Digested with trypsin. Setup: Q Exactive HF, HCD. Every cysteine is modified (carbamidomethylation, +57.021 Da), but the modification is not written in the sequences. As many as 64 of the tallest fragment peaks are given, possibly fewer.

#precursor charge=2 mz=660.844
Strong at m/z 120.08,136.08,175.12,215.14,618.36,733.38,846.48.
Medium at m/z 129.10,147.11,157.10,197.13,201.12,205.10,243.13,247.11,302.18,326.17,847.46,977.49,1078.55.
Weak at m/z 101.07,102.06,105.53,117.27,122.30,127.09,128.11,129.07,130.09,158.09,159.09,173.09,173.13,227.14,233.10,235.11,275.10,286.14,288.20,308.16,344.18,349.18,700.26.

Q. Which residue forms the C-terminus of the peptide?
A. Arginine, written R.

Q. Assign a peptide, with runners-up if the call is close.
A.
#1 EITMLDGVLSSR | 0.99

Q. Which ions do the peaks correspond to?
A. {"215.14": "a2", "618.36": "y6", "733.38": "y7", "175.12": "y1", "846.48": "y8", "326.17": "b3-H2O", "1078.55": "y10", "129.10": "int GV-CO", "157.10": "int GV", "243.13": "b2", "205.10": "int TM-CO", "977.49": "y9", "201.12": "int LS", "233.10": "int TM", "173.13": "int LS-CO", "344.18": "b3", "286.14": "int LDG", "349.18": "y3", "158.09": "y1-NH3", "102.06": "a1"}

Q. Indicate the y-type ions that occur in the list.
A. y1, y3, y6, y7, y8, y9 and y10.

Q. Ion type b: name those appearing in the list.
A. b2 and b3.

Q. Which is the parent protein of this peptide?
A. phosphoglycerate dehydrogenase (PTTT1_LOCUS38506, A0A8J9SD13), residues 441 to 452.

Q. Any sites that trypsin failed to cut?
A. The peptide contains none.